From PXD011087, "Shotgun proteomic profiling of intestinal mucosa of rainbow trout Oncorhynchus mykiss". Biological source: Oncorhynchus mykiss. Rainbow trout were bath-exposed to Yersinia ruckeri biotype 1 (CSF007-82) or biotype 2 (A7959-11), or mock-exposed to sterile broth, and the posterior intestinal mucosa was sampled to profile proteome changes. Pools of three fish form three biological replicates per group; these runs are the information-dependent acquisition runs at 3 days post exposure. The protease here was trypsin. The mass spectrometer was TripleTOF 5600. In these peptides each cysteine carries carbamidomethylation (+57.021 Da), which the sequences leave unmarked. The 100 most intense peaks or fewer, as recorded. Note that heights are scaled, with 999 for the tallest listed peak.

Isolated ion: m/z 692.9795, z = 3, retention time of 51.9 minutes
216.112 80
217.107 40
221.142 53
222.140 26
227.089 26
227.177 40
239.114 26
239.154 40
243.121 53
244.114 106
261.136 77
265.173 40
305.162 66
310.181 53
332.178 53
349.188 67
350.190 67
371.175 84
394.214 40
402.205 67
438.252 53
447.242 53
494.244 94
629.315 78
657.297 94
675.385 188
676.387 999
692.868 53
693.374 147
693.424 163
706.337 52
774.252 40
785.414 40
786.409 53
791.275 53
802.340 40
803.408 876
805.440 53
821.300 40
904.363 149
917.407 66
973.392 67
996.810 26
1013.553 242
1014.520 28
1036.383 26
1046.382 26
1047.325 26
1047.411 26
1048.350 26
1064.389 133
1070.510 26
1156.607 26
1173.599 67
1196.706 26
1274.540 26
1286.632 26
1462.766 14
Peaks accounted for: y2 (310.181), y3 (447.242), y7 (803.408), y7++ (402.205), y9 (1013.553), y11 (1286.632), y16++ (917.407), b7 (791.275), b8 (904.363), b9 (1064.389), b11 (1274.540), b7-NH3 (774.252), b9-H2O (1046.382), a2 (216.112), int(LCP) (371.175), int(PGTTHY) (657.297)
Sequence: GWGSNCELCPLPGTTHYK
Match confidence: 90%
Runners-up: none found
Formula: C90H133N25O28S2 | Calculated mass: 2075.9193 Da | Bonds covered: 7 of 17 | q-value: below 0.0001 | From protein: Fibrillin 1 (FBN1, A0A8K9X9E6) | Protein's organism: Oncorhynchus mykiss | Measured neutral mass: 2075.917 Da | Residues whose order the peaks leave open: G1-W2, G3-E7, P10-L11, P12-T15, Y17-K18